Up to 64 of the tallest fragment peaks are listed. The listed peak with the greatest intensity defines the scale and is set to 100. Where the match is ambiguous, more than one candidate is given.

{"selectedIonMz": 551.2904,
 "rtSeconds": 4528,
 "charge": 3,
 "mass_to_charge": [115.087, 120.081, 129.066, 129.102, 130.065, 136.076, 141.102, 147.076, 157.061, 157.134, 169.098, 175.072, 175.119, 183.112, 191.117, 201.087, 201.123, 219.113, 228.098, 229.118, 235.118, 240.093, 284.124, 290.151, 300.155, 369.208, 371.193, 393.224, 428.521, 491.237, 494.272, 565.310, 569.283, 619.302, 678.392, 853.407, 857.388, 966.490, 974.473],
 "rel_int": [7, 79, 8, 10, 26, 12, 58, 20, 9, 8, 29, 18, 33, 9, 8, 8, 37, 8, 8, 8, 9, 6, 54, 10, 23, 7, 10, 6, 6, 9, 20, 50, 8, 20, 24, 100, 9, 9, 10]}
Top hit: SSAADRWTVLATAFR
Posterior probability: 90%
Molecular formula: C73H114N22O22; Monoisotopic mass: 1650.8478 Da; Mass error: +0.9 ppm; Explained intensity: 36%; Backbone bonds with an ion: 6 of 14; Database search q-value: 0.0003; Observed mass: 1650.849 Da; Order not fixed by the main ion series: A3-V9, A13-F14
Marked peaks: immonium F at 120.081, y5 at 565.310, y1 at 175.119, y6 at 678.392, a2 at 147.076, y4 at 494.272, b2 at 175.072, b9 at 974.473, b8-H2O at 857.388, b2-H2O at 157.061, b3-H2O at 228.098, y3 at 393.224

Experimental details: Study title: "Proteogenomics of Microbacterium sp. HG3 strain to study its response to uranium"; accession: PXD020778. Derived from Microbacterium sp. Proteins were separated by SDS-PAGE, gel bands were excised and digested with trypsin, and peptides were analysed by nanoLC-MS/MS with a 180-min gradient on a Q Exactive HF. The sample: strain: HG3. The digest was prepared with trypsin. Instrument used: Q Exactive HF.